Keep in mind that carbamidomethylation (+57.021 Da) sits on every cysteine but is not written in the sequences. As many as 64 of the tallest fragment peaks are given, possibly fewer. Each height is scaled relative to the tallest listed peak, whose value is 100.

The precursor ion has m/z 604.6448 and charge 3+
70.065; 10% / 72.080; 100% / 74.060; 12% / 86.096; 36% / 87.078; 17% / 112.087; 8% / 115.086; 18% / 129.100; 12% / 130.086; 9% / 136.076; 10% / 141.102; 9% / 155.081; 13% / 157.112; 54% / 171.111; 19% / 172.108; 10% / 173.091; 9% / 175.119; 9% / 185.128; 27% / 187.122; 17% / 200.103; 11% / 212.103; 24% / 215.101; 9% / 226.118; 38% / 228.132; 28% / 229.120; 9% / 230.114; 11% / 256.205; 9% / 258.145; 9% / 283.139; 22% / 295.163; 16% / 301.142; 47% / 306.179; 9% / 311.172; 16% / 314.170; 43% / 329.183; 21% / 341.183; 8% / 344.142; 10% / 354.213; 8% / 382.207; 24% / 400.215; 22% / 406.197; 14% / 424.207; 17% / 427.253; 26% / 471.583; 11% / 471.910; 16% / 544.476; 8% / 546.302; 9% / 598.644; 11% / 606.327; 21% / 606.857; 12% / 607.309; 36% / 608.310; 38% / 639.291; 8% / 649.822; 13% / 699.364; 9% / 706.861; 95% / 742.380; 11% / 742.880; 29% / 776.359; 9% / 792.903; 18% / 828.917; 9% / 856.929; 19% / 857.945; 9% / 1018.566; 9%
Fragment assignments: 70.065 -> imm. P | 72.080 -> imm. V | 74.060 -> y1^2+ | 86.096 -> imm. L/I | 129.100 -> a2 | 130.086 -> y1-NH3 | 155.081 -> internal-AT-H2O | 172.108 -> internal-QA-CO | 173.091 -> internal-AT | 200.103 -> internal-QA | 212.103 -> internal-GAT-H2O | 226.118 -> internal-PQ | 228.132 -> b3 | 230.114 -> internal-GAT | 258.145 -> y2-H2O | 311.172 -> b4-H2O | 329.183 -> b4 | 341.183 -> internal-ATAP | 382.207 -> b5-H2O | 400.215 -> b5 | 406.197 -> y3-NH3 | 598.644 -> p-H2O^3+ | 607.309 -> b7-H2O | 608.310 -> b7-NH3 | 639.291 -> y5 | 649.822 -> y12-NH3^2+ | 706.861 -> y13^2+ | 742.380 -> y14^2+ | 776.359 -> y6 | 792.903 -> y15^2+ | 856.929 -> y17^2+ | 1018.566 -> b12-H2O
Top candidate: VGATAPQAAGVIHTDFEK, probable, 90%
Chemical formula: C80H126N22O26 | Theoretical neutral mass: 1810.9214 Da | Intensity explained: 56% | Cleavages seen: 7 of 17 | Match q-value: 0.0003

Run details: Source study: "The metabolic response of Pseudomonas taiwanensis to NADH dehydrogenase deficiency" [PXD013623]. Sample organism: Pseudomonas taiwanensis. Sample details: strain: VLB120; material: cells. The proteins were cleaved with trypsin. The measurements were made on 6550 iFunnel Q-TOF LC/MS.